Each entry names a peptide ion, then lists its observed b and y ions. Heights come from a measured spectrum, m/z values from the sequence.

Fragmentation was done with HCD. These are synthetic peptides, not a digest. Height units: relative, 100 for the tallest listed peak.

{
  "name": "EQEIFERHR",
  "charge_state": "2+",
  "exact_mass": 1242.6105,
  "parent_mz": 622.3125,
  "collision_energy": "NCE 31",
  "masses": [175.119, 258.108, 312.178, 387.151, 429.241, 468.279, 493.762, 500.235, 535.257, 557.791, 597.322, 744.390, 776.346, 857.474, 932.447, 986.517, 1069.506],
  "heights": [100, 18, 37, 20, 46, 29, 7, 3, 3, 61, 6, 12, 3, 8, 31, 10, 60],
  "ion": ["y1", "b2", "y2", "b3", "y6++", "y3", "y7++", "b4", "b8++", "y8++", "y4", "y5", "b6", "y6", "b7", "y7", "b8"]
}

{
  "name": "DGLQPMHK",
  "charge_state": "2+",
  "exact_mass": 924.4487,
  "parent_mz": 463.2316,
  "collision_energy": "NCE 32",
  "masses": [147.113, 173.056, 256.636, 284.172, 286.140, 320.665, 377.207, 405.718, 414.198, 415.212, 511.251, 512.265, 640.324, 642.292, 753.408, 779.350, 810.429],
  "heights": [10, 9, 1, 35, 15, 1, 3, 7, 5, 10, 1, 100, 7, 1, 4, 2, 6],
  "ion": ["y1", "b2", "y4++", "y2", "b3", "y5++", "y6++", "y7++", "b4", "y3", "b5", "y4", "y5", "b6", "y6", "b7", "y7"]
}

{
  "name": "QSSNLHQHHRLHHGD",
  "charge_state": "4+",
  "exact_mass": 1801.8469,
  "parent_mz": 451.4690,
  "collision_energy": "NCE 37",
  "masses": [134.045, 191.066, 328.125, 425.206, 436.218, 462.901, 465.184, 504.747, 568.776, 578.268, 637.306, 667.316, 693.848, 734.369, 871.428, 1008.487, 1136.546],
  "heights": [44, 33, 100, 13, 18, 3, 8, 20, 9, 9, 30, 3, 9, 14, 34, 20, 3],
  "ion": ["y1", "y2", "y3", "y10+++", "y7++", "y11+++", "y4", "y8++", "y9++", "y5", "y10++", "b6", "y11++", "y6", "y7", "y8", "y9"]
}

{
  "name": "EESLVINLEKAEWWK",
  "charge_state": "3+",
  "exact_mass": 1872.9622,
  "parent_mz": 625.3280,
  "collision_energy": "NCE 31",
  "masses": [147.113, 259.092, 333.192, 346.124, 488.748, 519.271, 545.290, 558.277, 602.311, 648.314, 658.854, 708.388, 719.351, 764.930, 785.404, 808.446, 847.446, 872.967, 898.488, 976.489, 1089.573, 1203.616, 1316.700, 1415.768],
  "heights": [25, 19, 24, 5, 2, 18, 11, 1, 51, 9, 100, 85, 23, 14, 1, 26, 18, 1, 2, 21, 13, 18, 7, 1],
  "ion": ["y1", "b2", "y2", "b3", "y7++", "y3", "y8++", "b5", "y9++", "y4", "y10++", "y11++", "y5", "y12++", "b7", "y13++", "y6", "y14++", "b8", "y7", "y8", "y9", "y10", "y11"]
}

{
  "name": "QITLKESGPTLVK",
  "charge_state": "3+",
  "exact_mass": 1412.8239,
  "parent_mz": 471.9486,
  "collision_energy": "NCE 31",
  "masses": [147.113, 242.150, 246.181, 279.186, 307.697, 359.265, 460.313, 479.782, 536.324, 557.366, 586.848, 614.387, 634.366, 643.390, 701.419, 830.462, 958.557],
  "heights": [100, 15, 51, 60, 11, 21, 20, 92, 47, 57, 95, 57, 5, 10, 94, 74, 30],
  "ion": ["y1", "b2", "y2", "y5++", "y6++", "y3", "y4", "y9++", "y10++", "y5", "y11++", "y6", "b12++", "y12++", "y7", "y8", "y9"]
}

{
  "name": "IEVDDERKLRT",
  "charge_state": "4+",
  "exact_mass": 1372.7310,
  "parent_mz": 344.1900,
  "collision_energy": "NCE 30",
  "masses": [120.066, 225.154, 243.134, 259.176, 268.168, 276.167, 306.510, 337.227, 344.853, 377.875, 389.251, 401.748, 459.262, 516.775, 549.793, 566.309],
  "heights": [1, 2, 5, 1, 2, 4, 2, 12, 3, 1, 6, 69, 32, 100, 1, 10],
  "ion": ["y1", "y5+++", "b2", "y4++", "y6+++", "y2", "y7+++", "y5++", "y8+++", "y9+++", "y3", "y6++", "y7++", "y8++", "b9++", "y9++"]
}

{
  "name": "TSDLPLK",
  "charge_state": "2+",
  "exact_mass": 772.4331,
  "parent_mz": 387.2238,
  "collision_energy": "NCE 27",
  "masses": [147.113, 189.087, 260.197, 304.114, 357.250, 470.334, 585.361, 672.393],
  "heights": [53, 38, 14, 15, 91, 39, 83, 100],
  "ion": ["y1", "b2", "y2", "b3", "y3", "y4", "y5", "y6"]
}

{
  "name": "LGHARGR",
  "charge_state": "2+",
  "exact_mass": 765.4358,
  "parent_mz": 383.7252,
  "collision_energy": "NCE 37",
  "masses": [171.113, 175.119, 232.140, 298.672, 308.172, 327.183, 459.279, 653.359],
  "heights": [13, 100, 21, 40, 37, 62, 11, 9],
  "ion": ["b2", "y1", "y2", "y5++", "b3", "y6++", "y4", "y6"]
}

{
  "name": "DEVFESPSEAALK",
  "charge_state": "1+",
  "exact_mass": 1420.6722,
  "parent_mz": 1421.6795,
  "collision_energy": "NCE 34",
  "masses": [147.113, 245.077, 260.197, 331.234, 344.145, 402.271, 491.214, 531.314, 618.346, 620.256, 707.288, 715.398, 802.430, 804.341, 891.373, 931.473, 1020.416, 1078.542, 1091.453, 1162.490, 1177.610, 1275.574, 1306.652],
  "heights": [6, 32, 7, 14, 46, 34, 16, 14, 5, 14, 17, 100, 45, 3, 2, 11, 4, 12, 6, 5, 4, 1, 4],
  "ion": ["y1", "b2", "y2", "y3", "b3", "y4", "b4", "y5", "y6", "b5", "b6", "y7", "y8", "b7", "b8", "y9", "b9", "y10", "b10", "b11", "y11", "b12", "y12"]
}

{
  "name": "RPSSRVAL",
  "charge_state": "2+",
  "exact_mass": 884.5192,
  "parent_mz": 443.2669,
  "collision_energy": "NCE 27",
  "masses": [132.102, 203.139, 292.667, 342.201, 365.216, 377.720, 632.373, 729.425],
  "heights": [17, 18, 21, 4, 21, 33, 7, 100],
  "ion": ["y1", "y2", "b5++", "b6++", "y7++", "b7++", "y6", "y7"]
}

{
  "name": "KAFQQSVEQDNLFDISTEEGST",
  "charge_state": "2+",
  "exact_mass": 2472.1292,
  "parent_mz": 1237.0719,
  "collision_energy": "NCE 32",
  "masses": [120.066, 200.139, 207.098, 264.119, 347.208, 393.162, 475.266, 522.204, 603.325, 623.252, 638.302, 690.357, 694.844, 710.284, 768.378, 789.425, 823.368, 825.892, 882.434, 918.468, 1046.526, 1161.553, 1275.596, 1388.680, 1535.749],
  "heights": [12, 14, 19, 6, 24, 45, 19, 22, 48, 20, 43, 39, 83, 34, 10, 100, 12, 36, 16, 67, 33, 41, 20, 31, 12],
  "ion": ["y1", "b2", "y2", "y3", "b3", "y4", "b4", "y5", "b5", "y6", "b11++", "b6", "b12++", "y7", "b13++", "b7", "y8", "b14++", "b15++", "b8", "b9", "b10", "b11", "b12", "b13"]
}